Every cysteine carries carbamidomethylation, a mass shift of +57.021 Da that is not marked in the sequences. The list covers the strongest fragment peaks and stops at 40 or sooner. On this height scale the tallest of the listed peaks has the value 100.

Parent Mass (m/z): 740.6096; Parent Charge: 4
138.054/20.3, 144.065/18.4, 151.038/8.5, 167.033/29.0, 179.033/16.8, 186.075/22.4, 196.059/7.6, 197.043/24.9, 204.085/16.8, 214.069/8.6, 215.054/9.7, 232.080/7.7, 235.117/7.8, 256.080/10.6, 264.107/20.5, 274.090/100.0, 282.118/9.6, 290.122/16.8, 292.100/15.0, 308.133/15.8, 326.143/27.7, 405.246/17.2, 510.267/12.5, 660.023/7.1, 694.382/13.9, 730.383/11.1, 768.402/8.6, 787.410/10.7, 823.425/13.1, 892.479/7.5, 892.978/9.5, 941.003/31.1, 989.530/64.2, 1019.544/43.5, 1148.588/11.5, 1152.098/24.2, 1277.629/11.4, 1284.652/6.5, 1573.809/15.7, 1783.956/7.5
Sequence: STHPPPLPAKEEPVEALTFSR with O-linked sugar of composition HexNAc1Hex1NeuAc1 (+656.228 Da) (unlocalised), highly likely
Peak identities:
  138.054 HexNAc fragment
  144.065 HexNAc fragment
  186.075 HexNAc-H2O
  204.085 HexNAc
  235.117 internal HP
  274.090 NeuAc-H2O
  292.100 NeuAc
  308.133 b3-H2O
  326.143 b3
  405.246 internal PPPL
  510.267 y4
  660.023 y18+++
  694.382 y6
  730.383 b7
  768.402 Y0+++
  787.410 y14++
  823.425 y7
  892.479 y16++
  892.978 y16++ isotope
  941.003 y17++
  989.530 y18++
  1019.544 y9
  1148.588 y10
  1152.098 Y0++
  1277.629 y11
  1284.652 b12
  1573.809 y14
  1783.956 y16

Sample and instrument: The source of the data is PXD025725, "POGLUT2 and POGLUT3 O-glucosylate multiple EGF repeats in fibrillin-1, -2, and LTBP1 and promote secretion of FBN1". Organism: Homo sapiens. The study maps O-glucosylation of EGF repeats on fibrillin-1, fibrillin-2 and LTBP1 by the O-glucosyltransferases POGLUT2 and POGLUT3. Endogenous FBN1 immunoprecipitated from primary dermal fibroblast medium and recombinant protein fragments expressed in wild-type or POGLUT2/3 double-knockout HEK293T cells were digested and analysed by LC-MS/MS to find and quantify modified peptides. Experimental condition: strain: HEK293T; material: recombinant protein purified from conditioned medium; genotype: wild type; protein: LTBP1. enzyme=trypsin. Tandem mass spectra were obtained on Q Exactive by means of HCD fragmentation.